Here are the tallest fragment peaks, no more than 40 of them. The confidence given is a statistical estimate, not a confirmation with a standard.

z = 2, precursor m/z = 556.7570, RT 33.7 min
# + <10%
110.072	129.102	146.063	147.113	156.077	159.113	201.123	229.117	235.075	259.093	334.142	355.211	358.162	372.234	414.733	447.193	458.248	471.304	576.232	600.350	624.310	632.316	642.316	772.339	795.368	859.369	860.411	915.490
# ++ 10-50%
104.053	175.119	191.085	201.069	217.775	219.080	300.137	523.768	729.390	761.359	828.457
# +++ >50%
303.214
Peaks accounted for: 147.11 [y(1) +K], 303.21 [y(2) +R], 795.37 [y(6)], 219.08 [b(2) +MS], 447.19 [b(4) +VE], 576.23 [b(5) +E], 129.10 [y(1)-H2O], 201.07 [b(2)-H2O], 300.14 [b(3)-H2O], 191.09 [a(2)], 201.12 [int VE-CO], 229.12 [int VE], 235.08 [int VC[Dioxidation]], 259.09 [int EE], 358.16 [int VEE], 104.05 [imm M]
Best match: MSVEEVC[Dioxidation]RK, strong
Modified residues: dioxidation on C7; Calculated mass: 1111.5002 Da; Share of listed intensity explained: 54%; Cleavages seen: 6 of 8; Protein match: Sodium/potassium-transporting ATPase subunit alpha-3 (Atp1a3, Q6PIC6); Protein positions: 36-44; Protein's organism: Mus musculus; Measured neutral mass: 1111.499 Da

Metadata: Species sampled: Mus musculus. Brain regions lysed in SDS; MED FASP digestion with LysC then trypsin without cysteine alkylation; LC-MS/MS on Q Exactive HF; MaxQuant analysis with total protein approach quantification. Sample conditions: strain: C57BL/10J; extract: SDS lysate, MED FASP LysC and trypsin digest. The sample was digested using trypsin. Precursors were fragmented using HCD; instrument: Q Exactive HF.